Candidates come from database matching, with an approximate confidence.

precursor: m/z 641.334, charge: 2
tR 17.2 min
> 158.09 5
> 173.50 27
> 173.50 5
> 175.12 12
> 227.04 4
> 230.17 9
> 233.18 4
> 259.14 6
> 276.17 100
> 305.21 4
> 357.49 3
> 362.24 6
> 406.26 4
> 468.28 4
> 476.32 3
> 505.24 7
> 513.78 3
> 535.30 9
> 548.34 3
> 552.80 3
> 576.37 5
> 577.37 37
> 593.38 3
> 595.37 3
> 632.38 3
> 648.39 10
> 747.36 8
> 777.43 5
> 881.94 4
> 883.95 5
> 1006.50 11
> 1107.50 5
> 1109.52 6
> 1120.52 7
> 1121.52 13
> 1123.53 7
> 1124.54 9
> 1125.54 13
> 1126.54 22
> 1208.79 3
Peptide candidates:
1. [+304.2071]-TEIENDTR (very high, 99%)
PTMs: a TMTpro tag on the N-terminus; Molecular formula: C46[13C]7H89N13[15N]2O21; Monoisotopic mass: 1280.6533 Da; Backbone bonds with an ion: 6 of 7; Taxon: Rattus norvegicus; Residues whose order the peaks leave open: N5-D6
Interpreted peaks: 276.17 [y2]; 175.12 [y1]; 1006.50 [b6]; 648.39 [b3]; 535.30 [b2]; 747.36 [y6]; 505.24 [y4]; 259.14 [y2-NH3]; 158.09 [y1-NH3]; 777.43 [b4]; 406.26 [b1]; 305.21 [cleaved tag]

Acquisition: Origin (species): Rattus norvegicus. Conditions of this sample: material: whole brain. Enzymatic digestion was performed using trypsin. The mass spectrometer used was Orbitrap Fusion, with HCD as the fragmentation method.